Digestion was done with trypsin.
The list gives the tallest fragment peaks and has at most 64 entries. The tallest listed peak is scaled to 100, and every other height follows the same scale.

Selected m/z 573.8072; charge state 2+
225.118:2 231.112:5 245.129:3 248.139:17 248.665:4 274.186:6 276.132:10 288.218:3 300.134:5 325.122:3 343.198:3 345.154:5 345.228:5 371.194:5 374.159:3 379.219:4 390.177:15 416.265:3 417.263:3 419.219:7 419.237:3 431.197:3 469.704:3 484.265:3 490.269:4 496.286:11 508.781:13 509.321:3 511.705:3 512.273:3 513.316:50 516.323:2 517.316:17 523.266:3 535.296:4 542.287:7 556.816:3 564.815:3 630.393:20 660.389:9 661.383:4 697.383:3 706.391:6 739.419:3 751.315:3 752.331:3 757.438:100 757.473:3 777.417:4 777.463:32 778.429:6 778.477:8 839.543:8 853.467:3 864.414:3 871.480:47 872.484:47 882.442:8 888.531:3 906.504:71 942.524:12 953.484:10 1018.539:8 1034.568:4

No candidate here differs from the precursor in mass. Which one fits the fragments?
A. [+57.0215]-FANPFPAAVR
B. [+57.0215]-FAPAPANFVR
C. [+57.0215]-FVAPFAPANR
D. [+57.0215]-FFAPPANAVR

A

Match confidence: 0.85
Explained peaks:
274.186	y2+
345.228	y3+
416.265	y4+
513.316	y5+
660.389	y6+
757.438	y7+
379.219	y7++
871.480	y8+
942.524	y9+
276.132	b2+
390.177	b3+
496.286	y5-NH3+
248.139	a2+
245.129	internal PF
872.484	y8+ M+1